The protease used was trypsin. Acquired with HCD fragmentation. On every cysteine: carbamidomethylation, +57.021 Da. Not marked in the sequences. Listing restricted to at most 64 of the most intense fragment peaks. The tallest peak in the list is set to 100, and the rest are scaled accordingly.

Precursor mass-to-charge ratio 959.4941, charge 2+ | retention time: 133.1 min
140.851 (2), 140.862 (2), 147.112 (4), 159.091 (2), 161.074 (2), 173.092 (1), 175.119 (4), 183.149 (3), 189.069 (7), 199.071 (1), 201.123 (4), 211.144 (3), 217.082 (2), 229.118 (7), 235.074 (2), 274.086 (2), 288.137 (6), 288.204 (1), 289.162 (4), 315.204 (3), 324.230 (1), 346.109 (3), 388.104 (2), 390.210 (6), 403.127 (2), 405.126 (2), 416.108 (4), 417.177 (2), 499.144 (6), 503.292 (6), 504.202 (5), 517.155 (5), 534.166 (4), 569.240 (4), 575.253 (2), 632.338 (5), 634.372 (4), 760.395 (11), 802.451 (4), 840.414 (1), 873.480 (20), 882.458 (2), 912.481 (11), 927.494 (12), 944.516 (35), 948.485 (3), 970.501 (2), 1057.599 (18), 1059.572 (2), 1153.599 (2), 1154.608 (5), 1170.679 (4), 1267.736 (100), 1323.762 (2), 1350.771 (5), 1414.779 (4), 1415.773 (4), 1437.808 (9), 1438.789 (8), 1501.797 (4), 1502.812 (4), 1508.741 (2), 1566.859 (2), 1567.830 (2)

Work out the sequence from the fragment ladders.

Converting the precursor at m/z 959.4941 (2+) to neutral mass gives 1916.974 Da.

The y ions, taken from the C-terminus, build up from water plus a proton (19.018):
y1 175.119: +156.101 = R
y? 289.162: +114.043 = a gap consistent with N, or G + G
y? 390.210: +101.048 = T
y? 503.292: +113.082 = L/I
y? 632.338: +129.046 = E
y? 760.395: +128.057 = Q
y? 873.480: +113.085 = L/I
y? 944.516: +71.036 = A
y? 1057.599: +113.083 = L/I
y? 1170.679: +113.080 = L/I
y? 1267.736: +97.057 = P
y? 1414.779: +147.043 = M(+15.99)
y? 1501.797: +87.018 = S
Step from the final y ion to the whole peptide (MH+): 416.18 = an unresolved gap

The b ladder begins at 1.007 (a proton) and is read from the N-terminus:
b2 189.069: +188.062 = a gap that fits G + M, or S + T (order open)
b3 288.137: +99.068 = V
b4 417.177: +129.040 = E

So far the sequence reads [188.062]VESM(+15.99)PLLALQELT[114.043]R, with masses in place of the unread parts. L stands for leucine or isoleucine, which have the same mass.

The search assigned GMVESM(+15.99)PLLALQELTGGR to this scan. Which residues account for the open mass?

GM weighs 188.062, for the gap of 188.062.
GG weighs 114.043, for the gap of 114.043.
Total: 1916.970 Da calculated, 1916.974 Da from the precursor.

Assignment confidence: near certain, 99%
Fragment matches: 161.074 -> a2 | 175.119 -> y1 | 183.149 -> internal-PL-CO | 189.069 -> b2 | 199.071 -> internal-ES-H2O | 201.123 -> internal-VE-CO | 211.144 -> internal-PL | 217.082 -> internal-ES | 229.118 -> internal-VE | 235.074 -> internal-SM(+15.99) | 288.137 -> b3 | 289.162 -> y3 | 324.230 -> internal-PLL | 390.210 -> y4 | 417.177 -> b4 | 503.292 -> y5 | 632.338 -> y6 | 634.372 -> y12^2 | 760.395 -> y7 | 873.480 -> y8 | 927.494 -> y9-NH3 | 944.516 -> y9 | 1057.599 -> y10 | 1170.679 -> y11 | 1267.736 -> y12 | 1350.771 -> y13-CH4SO | 1414.779 -> y13 | 1415.773 -> y13+i | 1437.808 -> y14-CH4SO | 1501.797 -> y14 | 1502.812 -> y14+i